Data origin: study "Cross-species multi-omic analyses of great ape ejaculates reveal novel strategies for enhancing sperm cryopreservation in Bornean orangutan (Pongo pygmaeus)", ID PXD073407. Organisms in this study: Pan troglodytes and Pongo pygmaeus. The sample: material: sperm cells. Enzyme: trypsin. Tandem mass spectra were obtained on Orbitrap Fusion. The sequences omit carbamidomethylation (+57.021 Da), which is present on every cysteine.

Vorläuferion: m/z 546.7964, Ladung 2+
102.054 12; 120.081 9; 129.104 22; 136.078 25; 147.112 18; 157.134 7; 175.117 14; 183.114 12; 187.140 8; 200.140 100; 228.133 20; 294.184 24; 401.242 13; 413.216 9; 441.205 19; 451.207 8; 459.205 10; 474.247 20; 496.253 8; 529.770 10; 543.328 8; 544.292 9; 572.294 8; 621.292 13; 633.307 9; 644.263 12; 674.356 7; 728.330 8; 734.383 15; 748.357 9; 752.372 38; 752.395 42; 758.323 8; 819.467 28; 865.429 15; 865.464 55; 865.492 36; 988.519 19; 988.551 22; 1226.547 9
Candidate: NLLS[Formyl]ETIFK (65%) / NLLSET[Formyl]IFK (25%)
Organism: Pan troglodytes
Observed mass: 1091.578 Da
Explained peaks for the leading candidate:
200.140,a2
865.464,y7
752.372,y6
294.184,y2
228.133,b2
147.112,y1
102.054,immonium E
459.205,internal-LS[Formyl]ET
120.081,immonium F